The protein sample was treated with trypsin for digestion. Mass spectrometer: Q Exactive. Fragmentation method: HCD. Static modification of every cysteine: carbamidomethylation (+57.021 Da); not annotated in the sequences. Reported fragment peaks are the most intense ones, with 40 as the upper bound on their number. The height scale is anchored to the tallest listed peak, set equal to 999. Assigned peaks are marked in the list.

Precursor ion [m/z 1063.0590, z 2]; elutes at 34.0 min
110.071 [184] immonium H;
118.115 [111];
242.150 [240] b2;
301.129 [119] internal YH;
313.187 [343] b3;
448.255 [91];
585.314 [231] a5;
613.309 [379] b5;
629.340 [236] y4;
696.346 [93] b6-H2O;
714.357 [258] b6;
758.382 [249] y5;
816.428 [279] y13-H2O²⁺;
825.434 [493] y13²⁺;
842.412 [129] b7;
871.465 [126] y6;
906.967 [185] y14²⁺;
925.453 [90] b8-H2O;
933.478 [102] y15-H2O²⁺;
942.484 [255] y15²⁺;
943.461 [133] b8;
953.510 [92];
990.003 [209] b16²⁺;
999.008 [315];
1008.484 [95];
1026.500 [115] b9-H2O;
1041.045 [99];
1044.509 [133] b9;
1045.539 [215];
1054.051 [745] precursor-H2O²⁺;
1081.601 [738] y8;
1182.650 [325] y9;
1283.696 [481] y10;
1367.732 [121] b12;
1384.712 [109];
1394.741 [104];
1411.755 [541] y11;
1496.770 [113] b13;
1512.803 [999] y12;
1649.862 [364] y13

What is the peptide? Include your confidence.
LQAYHTQTTPLIEYYRK (0.99)